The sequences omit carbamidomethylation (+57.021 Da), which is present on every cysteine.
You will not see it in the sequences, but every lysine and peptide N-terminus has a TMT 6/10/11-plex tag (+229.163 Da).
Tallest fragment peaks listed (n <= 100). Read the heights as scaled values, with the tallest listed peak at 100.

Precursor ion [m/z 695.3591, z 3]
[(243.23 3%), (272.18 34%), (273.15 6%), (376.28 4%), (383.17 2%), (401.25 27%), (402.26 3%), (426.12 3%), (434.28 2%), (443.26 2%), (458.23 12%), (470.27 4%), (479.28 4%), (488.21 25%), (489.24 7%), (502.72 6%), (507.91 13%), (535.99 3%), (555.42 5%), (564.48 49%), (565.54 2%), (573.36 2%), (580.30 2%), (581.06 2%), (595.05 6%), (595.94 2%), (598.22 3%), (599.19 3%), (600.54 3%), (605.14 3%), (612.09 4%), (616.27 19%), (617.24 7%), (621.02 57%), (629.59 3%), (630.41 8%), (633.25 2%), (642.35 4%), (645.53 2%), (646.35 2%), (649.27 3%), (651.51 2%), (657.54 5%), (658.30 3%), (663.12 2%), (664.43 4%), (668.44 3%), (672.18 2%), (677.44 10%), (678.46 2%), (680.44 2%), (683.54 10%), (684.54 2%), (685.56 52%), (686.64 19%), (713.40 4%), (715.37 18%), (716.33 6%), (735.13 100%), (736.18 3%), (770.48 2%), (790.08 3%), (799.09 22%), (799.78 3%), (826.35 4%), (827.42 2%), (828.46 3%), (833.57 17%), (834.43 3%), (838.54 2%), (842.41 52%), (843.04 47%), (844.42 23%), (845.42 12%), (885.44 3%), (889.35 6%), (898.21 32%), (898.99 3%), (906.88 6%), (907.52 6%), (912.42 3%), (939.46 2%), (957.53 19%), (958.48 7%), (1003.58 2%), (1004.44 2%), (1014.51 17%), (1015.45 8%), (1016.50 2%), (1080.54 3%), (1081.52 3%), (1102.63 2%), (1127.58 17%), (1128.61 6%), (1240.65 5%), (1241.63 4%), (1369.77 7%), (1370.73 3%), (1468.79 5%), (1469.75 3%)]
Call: DLPSAGDEILEVQSEPR (near certain, 99%)
PTMs: only the fixed ones | Elemental formula: C86[13C]4H147N22[15N]O33 | Share of listed intensity explained: 74% | Backbone bonds with an ion: 13 of 16 | Protein: Translation initiation factor IF-2, mitochondrial (Mtif2, A0ABZ3NN93) | Location: 426-442 | Organism: Rattus norvegicus | Order not shown by the fragments: D1-L2, P3-S4, P16-R17
Peak identities:
y2 272.18
y3-H2O 383.17
y3 401.25
y3 isotope 402.26
b2 458.23
y8++ 479.28
y4 488.21
y4 isotope 489.24
b8++ 507.91
y9++ 535.99
b9++ 564.48
y5 616.27
y5 isotope 617.24
b10++ 621.02
b4 642.35
y12-H2O++ 677.44
b11++ 685.56
b5 713.40
y6 715.37
y6 isotope 716.33
b12++ 735.13
b6 770.48
b13++ 799.09
b14-H2O++ 833.57
b14++ 842.41
y7 844.42
y7 isotope 845.42
b7 885.44
b15-H2O++ 898.21
y8 957.53
y8 isotope 958.48
b8 1014.51
b8 isotope 1015.45
b9 1127.58
b9 isotope 1128.61
b10 1240.65
b10 isotope 1241.63
b11 1369.77
b11 isotope 1370.73
b12 1468.79
b12 isotope 1469.75

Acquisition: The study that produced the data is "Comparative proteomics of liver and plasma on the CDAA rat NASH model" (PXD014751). Species of origin: Rattus norvegicus. Conditions of this sample: strain: Han Wistar (RjHan:WI); time: 12 weeks on diet; diet: CDAA and CSAA animals mixed in one TMT plex. The proteins were cleaved with trypsin. Instrument: Orbitrap Fusion Lumos (fragmentation by CID). Fragments were measured at unit resolution, so match them within 0.5 m/z.